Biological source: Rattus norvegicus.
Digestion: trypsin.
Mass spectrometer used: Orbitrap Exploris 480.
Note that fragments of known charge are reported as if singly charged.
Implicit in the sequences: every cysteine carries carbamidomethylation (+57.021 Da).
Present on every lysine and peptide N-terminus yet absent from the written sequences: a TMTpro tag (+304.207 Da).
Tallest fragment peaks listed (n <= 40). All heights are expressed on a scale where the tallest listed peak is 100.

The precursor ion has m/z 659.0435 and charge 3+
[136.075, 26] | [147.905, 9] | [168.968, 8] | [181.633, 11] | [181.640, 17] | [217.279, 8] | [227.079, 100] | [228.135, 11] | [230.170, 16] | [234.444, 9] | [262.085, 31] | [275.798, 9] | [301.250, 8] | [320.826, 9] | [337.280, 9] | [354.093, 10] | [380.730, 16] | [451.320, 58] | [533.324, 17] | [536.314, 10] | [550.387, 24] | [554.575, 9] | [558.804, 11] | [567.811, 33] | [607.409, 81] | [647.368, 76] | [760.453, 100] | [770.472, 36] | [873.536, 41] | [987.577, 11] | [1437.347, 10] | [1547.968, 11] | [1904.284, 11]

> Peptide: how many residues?
The peptide is 12 residues long.

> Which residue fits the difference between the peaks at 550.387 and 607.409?
The gap equals 57.022 and corresponds to glycine (G), which has a residue mass of 57.021.

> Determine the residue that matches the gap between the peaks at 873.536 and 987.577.
The distance between the peaks is 114.041, which fits the residue mass of asparagine (N), 114.043.

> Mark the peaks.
{"760.45": "b4", "607.41": "y3", "647.37": "b3", "451.32": "y1", "873.54": "b5", "770.47": "y4", "262.09": "internal NM[+15.9949]", "136.08": "Imm-Y", "550.39": "y2", "533.32": "b2", "987.58": "b6", "228.14": "internal NL"}

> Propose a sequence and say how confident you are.
LDNLLNM[+15.9949]AYGVK (confidence 99%)

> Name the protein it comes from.
ELAV-like protein 4 (Elavl4, O09032), residues 251 to 262 (not unique: other genes encoding it, 3).

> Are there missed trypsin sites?
No site was missed.

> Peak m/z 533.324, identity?
m/z 533.324 = b2; the first 2 residues (LD), charge 1+.